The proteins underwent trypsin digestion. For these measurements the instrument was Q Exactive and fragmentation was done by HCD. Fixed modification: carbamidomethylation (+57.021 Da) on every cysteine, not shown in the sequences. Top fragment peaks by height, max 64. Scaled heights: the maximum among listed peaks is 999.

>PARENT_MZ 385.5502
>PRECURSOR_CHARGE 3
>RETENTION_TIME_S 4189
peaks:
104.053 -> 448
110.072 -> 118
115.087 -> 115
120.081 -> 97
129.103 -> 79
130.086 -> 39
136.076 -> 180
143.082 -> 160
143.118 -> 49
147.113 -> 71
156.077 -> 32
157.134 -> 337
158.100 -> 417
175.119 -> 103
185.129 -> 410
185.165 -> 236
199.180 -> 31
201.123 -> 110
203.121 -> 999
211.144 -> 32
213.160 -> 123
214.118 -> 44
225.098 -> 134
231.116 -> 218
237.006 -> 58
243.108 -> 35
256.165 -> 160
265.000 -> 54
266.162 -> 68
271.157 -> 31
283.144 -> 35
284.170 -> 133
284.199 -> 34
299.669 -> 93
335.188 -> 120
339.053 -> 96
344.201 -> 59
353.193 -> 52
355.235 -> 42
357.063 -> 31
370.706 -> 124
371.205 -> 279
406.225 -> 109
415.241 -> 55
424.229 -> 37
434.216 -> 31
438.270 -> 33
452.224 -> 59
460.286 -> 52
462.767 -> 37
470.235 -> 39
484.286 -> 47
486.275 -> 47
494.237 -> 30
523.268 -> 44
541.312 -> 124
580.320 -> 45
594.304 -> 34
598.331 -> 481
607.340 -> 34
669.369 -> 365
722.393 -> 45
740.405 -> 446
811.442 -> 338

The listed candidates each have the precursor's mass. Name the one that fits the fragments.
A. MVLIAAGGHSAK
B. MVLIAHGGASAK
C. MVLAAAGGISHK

MVLAAAGGISHK, labeled C. The number of matched b and y ions is 6 for A, 7 for B and 19 for C.

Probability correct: 99%
Fragment annotation: 104.053 -> immonium M; 110.072 -> immonium H; 115.087 -> AA-28 internal; 129.103 -> y1-18; 130.086 -> y1-17; 143.082 -> AA internal; 147.113 -> y1; 157.134 -> LA-28 internal; 185.129 -> LA internal; 185.165 -> VL-28 internal; 201.123 -> IS internal; 203.121 -> a2; 213.160 -> VL internal; 214.118 -> AAA internal; 225.098 -> SH internal; 231.116 -> b2; 256.165 -> LAA internal; 266.162 -> y2-18; 271.157 -> y5^2; 284.170 -> y2; 284.199 -> VLA internal; 299.669 -> y6^2; 335.188 -> y7^2; 344.201 -> b3; 353.193 -> y3-18; 355.235 -> VLAA internal; 370.706 -> y8^2; 371.205 -> y3; 406.225 -> y9^2; 415.241 -> b4; 462.767 -> y10^2; 484.286 -> y4; 486.275 -> b5; 541.312 -> y5; 580.320 -> y6-18; 598.331 -> y6; 669.369 -> y7; 722.393 -> y8-18; 740.405 -> y8; 811.442 -> y9